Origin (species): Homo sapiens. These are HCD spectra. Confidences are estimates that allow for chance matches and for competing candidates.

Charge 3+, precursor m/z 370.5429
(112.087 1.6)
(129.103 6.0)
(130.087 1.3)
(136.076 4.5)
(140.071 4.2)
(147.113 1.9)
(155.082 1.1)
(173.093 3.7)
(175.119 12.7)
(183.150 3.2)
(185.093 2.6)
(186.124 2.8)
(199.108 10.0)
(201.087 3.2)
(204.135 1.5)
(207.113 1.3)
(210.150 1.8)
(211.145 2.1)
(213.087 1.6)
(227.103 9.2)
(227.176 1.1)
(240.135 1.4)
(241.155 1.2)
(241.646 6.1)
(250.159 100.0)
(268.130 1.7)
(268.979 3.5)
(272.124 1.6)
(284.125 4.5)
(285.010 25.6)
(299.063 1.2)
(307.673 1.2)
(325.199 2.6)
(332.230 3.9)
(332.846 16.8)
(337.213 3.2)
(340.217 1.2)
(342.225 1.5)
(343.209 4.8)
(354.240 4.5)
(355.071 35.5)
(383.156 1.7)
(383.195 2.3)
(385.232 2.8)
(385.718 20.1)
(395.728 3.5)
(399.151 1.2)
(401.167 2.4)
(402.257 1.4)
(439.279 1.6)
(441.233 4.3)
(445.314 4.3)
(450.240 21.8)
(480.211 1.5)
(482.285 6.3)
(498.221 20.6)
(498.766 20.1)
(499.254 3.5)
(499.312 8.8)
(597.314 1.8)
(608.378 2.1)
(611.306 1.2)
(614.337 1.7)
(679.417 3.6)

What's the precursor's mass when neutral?
From (m/z − 1.00728) × 3 we get 1108.607 Da.

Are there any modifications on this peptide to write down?
Negative.

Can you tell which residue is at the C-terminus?
Arginine [R].

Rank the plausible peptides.
LPEGVDPARR
Confidence in the match: almost certain, 99%

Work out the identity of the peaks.
- imm. R-NH3, 112.09
- y1, 175.12
- a2, 183.15
- int DP-CO, 185.09
- int PE-CO, 199.11
- b2, 211.15
- int DP, 213.09
- int PE, 227.10
- y4-NH3++, 241.65
- y4++, 250.16
- int GVD, 272.12
- int PEG, 284.13
- y5++, 307.67
- int PAR, 325.20
- y9+++, 332.85
- int PEGV, 383.20
- y3-NH3, 385.23
- y7++, 385.72
- int EGVD, 401.17
- y3, 402.26
- y8-H2O++, 441.23
- y8++, 450.24
- y4-NH3, 482.29
- int PEGVD, 498.22
- y9++, 498.77
- y4, 499.31
- y5-NH3, 597.31
- b6, 611.31
- y5, 614.34